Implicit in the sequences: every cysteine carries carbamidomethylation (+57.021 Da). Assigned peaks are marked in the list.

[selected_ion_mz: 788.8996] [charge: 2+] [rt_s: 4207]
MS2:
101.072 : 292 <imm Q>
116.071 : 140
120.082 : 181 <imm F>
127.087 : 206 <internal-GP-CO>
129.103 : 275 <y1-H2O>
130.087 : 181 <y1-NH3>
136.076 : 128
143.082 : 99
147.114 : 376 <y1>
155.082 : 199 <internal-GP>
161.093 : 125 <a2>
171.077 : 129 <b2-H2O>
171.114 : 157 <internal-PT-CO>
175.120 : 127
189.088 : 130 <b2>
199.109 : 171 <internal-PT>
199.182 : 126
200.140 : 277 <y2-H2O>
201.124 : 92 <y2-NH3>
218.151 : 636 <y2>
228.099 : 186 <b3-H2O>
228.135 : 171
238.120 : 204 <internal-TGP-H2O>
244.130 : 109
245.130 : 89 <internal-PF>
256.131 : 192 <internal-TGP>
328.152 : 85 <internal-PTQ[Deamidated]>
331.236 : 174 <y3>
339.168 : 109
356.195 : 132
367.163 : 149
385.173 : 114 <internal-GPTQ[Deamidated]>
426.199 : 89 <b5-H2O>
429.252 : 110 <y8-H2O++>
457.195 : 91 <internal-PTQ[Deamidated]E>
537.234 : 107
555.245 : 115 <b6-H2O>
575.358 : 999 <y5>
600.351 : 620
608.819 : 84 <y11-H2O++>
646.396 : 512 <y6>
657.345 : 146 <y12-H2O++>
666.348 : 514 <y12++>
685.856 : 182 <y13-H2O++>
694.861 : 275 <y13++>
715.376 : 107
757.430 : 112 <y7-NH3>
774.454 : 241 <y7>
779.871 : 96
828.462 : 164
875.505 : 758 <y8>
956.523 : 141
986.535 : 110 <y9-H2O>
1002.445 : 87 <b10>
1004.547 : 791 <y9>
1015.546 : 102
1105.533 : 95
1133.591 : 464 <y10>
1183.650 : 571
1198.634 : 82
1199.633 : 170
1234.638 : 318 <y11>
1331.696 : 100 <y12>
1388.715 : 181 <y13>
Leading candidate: STGPTQ[Deamidated]ETQAPFIAK
Assignment confidence: 99%
Other candidates: none in contention
Modifications: deamidation on Q6
Precursor error: +4.2 ppm
Bonds covered: 12 of 14
Protein: Zinc finger protein 185 (ZNF185, O15231)
Residues: 203-217
Protein's organism: Homo sapiens
Precursor neutral mass: 1575.785 Da

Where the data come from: Taxon: Homo sapiens. Conditions of this sample: material: saliva; clinical group: healthy; fraction: 2. Proteolysis was carried out with trypsin. Frag. method: HCD.